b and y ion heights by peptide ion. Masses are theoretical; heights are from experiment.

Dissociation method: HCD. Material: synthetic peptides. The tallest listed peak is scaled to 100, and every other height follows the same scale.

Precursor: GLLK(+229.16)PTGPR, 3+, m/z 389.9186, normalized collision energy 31
171.113 18 b2
175.119 13 y1
264.150 21 y5^2
272.172 2 y2
284.197 3 b3
321.231 1 b4^2
329.193 11 y3
369.757 2 b5^2
430.241 22 y4
442.779 12 y6^2
527.294 100 y5
641.455 10 b4

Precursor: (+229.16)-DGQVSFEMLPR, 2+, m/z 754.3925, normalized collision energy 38
175.119 41 y1
272.172 72 y2
345.197 70 b1
385.256 17 y3
402.219 23 b2
516.296 72 y4
530.277 76 b3
629.346 49 b4
645.339 8 y5
716.378 48 b5
792.407 11 y6
863.446 33 b6
879.439 29 y7
978.508 18 y8
992.489 100 b7
1106.566 7 y9
1123.529 45 b8
1163.588 63 y10
1236.613 13 b9

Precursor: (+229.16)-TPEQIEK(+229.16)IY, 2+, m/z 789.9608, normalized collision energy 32
331.218 61 b1
557.313 11 b3
624.855 6 y8^2
642.882 35 b7^2
652.423 19 y3
699.424 32 b8^2
798.456 11 b5
894.550 14 y5
927.498 14 b6
1022.608 15 y6
1151.651 5 y7
1248.704 100 y8

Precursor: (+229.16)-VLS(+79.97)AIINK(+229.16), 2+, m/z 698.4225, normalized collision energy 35
329.239 100 b1
376.276 50 y1
442.323 51 b2
490.319 45 y2
603.403 50 y3
716.487 21 y4
787.524 41 y5
793.442 10 b5
954.522 6 y6

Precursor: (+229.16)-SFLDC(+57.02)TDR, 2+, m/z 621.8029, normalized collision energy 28
175.119 84 y1
317.202 11 b1
464.271 11 b2
551.224 100 y4
577.355 12 b3
666.251 7 y5
692.382 96 b4
779.335 6 y6
852.412 8 b5
926.404 12 y7
953.460 9 b6
1068.487 54 b7

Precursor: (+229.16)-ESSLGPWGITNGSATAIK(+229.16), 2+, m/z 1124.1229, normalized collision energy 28
359.213 27 b1
376.276 100 y1
446.245 14 b2
489.360 36 y2
533.277 30 b3
560.397 23 y3
646.361 77 b4
661.445 25 y4
703.382 77 b5
732.482 19 y5
801.446 11 y14^2
876.535 32 y7
986.514 34 b7
990.578 36 y8
1043.536 22 b8
1091.626 61 y9
1156.620 54 b9
1257.668 15 b10
1261.731 37 y11
1515.764 12 b13
1544.863 24 y13
1601.885 36 y14

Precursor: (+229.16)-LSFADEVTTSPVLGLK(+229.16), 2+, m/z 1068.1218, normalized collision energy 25
343.254 38 b1
376.276 65 y1
430.286 15 b2
489.360 12 y2
546.381 60 y3
577.355 20 b3
648.392 25 b4
659.465 30 y4
763.419 100 b5
855.586 83 y6
892.461 45 b6
942.619 45 y7
991.530 71 b7
1043.666 38 y8
1092.578 32 b8
1144.714 68 y9
1193.625 36 b9
1243.782 28 y10
1280.657 51 b10
1372.825 73 y11
1476.778 22 b12
1487.852 14 y12
1558.889 11 y13
1589.862 28 b13
1646.884 7 b14
1705.957 6 y14
1759.968 16 b15
1792.989 11 y15

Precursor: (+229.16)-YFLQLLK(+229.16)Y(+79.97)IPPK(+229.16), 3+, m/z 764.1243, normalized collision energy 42
376.276 69 y1
393.234 20 b1
473.328 35 y2
540.302 28 b2
570.381 100 y3
642.380 4 y6^2
653.386 18 b3
682.939 33 b7^2
698.922 3 y7^2
755.464 5 y8^2
781.445 34 b4
804.454 19 b8^2
860.996 7 b9^2
894.529 20 b5
926.495 4 y5
1007.613 14 b6

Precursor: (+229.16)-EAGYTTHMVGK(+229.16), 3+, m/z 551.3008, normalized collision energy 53
359.213 54 b1
376.276 15 y1
430.250 41 b2
433.297 48 y2
487.271 100 b3
532.366 28 y3
650.335 42 b4
663.406 11 y4
751.382 17 b5
852.430 5 b6

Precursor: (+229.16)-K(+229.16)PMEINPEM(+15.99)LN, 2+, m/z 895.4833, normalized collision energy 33
133.061 5 y1
246.145 5 y2
393.180 7 y3
529.328 12 b5^2
586.349 80 b6^2
587.428 51 b1
619.276 16 y5
634.875 11 b7^2
699.397 100 b8^2
733.319 2 y6
772.914 50 b9^2
829.457 11 b10^2
944.564 19 b4
1057.648 16 b5
1171.691 55 b6
1397.786 7 b8

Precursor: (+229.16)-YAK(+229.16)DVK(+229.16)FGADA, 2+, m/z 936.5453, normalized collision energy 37
393.234 5 b1
464.271 2 b2
696.945 9 b6^2
704.914 1 y9^2
740.432 2 y10^2
770.479 4 b7^2
798.990 5 b8^2
821.529 3 b3
834.508 4 b9^2
837.467 3 y6
892.021 22 b10^2
936.535 100 y7
1035.624 3 b5
1051.562 2 y8
1408.820 1 y9
1479.857 1 y10

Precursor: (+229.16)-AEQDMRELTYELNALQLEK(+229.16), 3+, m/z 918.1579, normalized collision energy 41
301.207 26 b1
376.276 89 y1
430.250 29 b2
480.742 7 b6^2
505.318 58 y2
545.263 8 b7^2
558.308 16 b3
601.805 4 b8^2
618.402 47 y3
652.329 9 b9^2
673.335 100 b4
733.861 7 b10^2
746.461 26 y4
798.382 32 b11^2
804.376 14 b5
854.924 10 b12^2
859.545 12 y5
911.946 24 b13^2
930.582 7 y6
947.464 7 b14^2
960.477 3 b6
1040.569 3 y15^2

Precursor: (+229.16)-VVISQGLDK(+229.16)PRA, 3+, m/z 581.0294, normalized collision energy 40
329.239 47 b1
343.209 22 y3
350.737 100 y4^2
408.250 4 y5^2
428.307 63 b2
493.303 5 y7^2
541.391 38 b3
600.849 10 y9^2
628.423 18 b4
657.391 16 y10^2
699.940 14 b9^2
700.467 26 y4
706.925 19 y11^2
756.482 13 b5
813.503 14 b6
815.494 7 y5
926.587 4 b7
928.578 3 y6
985.599 13 y7
1041.614 20 b8
1113.658 4 y8
1200.690 15 y9
1313.774 6 y10
1412.842 5 y11